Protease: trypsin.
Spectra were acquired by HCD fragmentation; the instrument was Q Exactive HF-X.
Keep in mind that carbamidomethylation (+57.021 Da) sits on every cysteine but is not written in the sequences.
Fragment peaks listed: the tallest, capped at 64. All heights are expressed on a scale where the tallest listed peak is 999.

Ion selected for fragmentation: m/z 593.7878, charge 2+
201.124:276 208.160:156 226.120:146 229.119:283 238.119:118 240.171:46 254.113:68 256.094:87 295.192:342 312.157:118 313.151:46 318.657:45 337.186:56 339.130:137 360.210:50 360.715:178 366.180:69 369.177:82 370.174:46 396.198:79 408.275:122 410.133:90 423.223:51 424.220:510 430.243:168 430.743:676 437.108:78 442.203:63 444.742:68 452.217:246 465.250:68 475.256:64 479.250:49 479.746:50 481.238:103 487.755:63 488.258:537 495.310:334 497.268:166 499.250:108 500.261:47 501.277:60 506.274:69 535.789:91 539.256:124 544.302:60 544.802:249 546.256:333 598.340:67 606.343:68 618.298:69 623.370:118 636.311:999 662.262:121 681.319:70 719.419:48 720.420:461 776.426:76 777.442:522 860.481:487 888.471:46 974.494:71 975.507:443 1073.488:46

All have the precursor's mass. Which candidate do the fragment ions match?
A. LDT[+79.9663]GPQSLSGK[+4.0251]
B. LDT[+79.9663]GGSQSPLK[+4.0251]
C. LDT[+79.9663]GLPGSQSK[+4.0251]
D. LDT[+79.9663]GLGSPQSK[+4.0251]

Option: A; peptide: LDT[+79.9663]GPQSLSGK[+4.0251]. Tally of matched b and y ions: 11 for A, 6 for B, 6 for C and 6 for D.

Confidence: 0.99
Peak assignments:
m/z 201.124: a2
m/z 208.160: y2
m/z 226.120: int PQ
m/z 229.119: b2
m/z 295.192: y3
m/z 312.157: b3-98
m/z 313.151: int PQS
m/z 360.715: y7^2+
m/z 369.177: b4-98
m/z 370.174: int GPQS
m/z 408.275: y4
m/z 410.133: b3
m/z 430.743: y9-98^2+
m/z 488.258: y10-98^2+
m/z 495.310: y5
m/z 544.802: p-98^2+
m/z 606.343: y6-17
m/z 623.370: y6
m/z 681.319: b7-98
m/z 720.420: y7
m/z 777.442: y8
m/z 860.481: y9-98
m/z 975.507: y10-98
m/z 1073.488: y10